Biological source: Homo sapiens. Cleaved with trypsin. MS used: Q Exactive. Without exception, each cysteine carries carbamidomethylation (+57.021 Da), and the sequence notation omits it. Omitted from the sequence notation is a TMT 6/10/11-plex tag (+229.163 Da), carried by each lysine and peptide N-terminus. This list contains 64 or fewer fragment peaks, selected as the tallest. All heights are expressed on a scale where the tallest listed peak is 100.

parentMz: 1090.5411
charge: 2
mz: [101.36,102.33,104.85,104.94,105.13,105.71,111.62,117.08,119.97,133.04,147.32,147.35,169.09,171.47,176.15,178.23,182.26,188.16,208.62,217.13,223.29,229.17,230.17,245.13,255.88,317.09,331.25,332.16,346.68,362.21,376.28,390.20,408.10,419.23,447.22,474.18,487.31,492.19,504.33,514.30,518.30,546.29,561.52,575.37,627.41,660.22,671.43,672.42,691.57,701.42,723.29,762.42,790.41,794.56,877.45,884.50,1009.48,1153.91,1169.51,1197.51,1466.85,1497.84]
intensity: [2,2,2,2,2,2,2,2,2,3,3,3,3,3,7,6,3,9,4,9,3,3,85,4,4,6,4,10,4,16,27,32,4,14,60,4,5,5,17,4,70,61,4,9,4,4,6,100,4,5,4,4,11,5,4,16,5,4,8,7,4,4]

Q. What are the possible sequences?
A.
1) CGVPFSCCVPDPAQK, probability 99%

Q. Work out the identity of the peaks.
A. 217.13 (int(PF-CO)), 230.17 (tag ion), 245.13 (int(PF)), 332.16 (int(PFS)), 362.21 (a1), 376.28 (y1), 390.20 (b1), 408.10 (int(SCC)), 419.23 (a2), 447.22 (b2), 487.31 (y2-NH3), 492.19 (int(PFSC)), 504.33 (y2), 518.30 (a3), 546.29 (b3), 575.37 (y3), 672.42 (y4), 762.42 (a5), 790.41 (b5), 877.45 (b6), 884.50 (y6), 1169.51 (a8), 1197.51 (b8)

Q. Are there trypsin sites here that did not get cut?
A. No missed cleavages.

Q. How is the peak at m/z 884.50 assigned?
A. m/z 884.50 is assigned as y6, that is, the last 6 residues (PDPAQK), charge 1+.

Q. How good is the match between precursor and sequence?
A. Calculated m/z: 1090.5388; error: +2.1 ppm.